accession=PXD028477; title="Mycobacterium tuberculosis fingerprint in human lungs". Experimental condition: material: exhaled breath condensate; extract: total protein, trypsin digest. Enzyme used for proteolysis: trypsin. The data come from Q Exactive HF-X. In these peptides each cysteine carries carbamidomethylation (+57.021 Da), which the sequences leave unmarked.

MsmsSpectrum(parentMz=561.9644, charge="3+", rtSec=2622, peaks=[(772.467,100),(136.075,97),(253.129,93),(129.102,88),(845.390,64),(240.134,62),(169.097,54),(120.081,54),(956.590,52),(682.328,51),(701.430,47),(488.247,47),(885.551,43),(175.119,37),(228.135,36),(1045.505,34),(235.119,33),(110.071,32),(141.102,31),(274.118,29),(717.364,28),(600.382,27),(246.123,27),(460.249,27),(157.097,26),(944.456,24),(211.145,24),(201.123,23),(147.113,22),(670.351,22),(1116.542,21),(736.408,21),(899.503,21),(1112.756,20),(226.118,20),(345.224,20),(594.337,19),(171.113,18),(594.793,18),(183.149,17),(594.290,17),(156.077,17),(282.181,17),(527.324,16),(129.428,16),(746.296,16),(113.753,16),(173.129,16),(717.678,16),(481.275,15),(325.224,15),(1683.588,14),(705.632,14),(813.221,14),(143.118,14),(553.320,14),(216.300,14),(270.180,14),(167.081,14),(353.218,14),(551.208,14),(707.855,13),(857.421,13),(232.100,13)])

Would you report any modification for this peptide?
No reportable modification.

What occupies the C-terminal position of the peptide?
Arginine, symbol R.

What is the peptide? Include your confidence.
GVLGGLAATVYGHPSER
How sure: 0.99

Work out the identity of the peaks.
{"175.119": "y1", "488.247": "y4", "682.328": "y6", "845.390": "y7", "944.456": "y8", "1045.505": "y9", "1116.542": "y10", "594.290": "y11^2", "707.855": "y14^2", "157.097": "b2", "270.180": "b3", "129.102": "a2", "228.135": "int LGG", "110.071": "imm. H", "136.075": "imm. Y", "594.793": "y11^2 isotope"}
Likely also present: APAIATGLALAR, 2+, precursor 562.84. Ions: b2 169.097, b3 240.134, b4 353.218, y6 600.382, y7 701.430, y8 772.467, y9 885.551, y10 956.590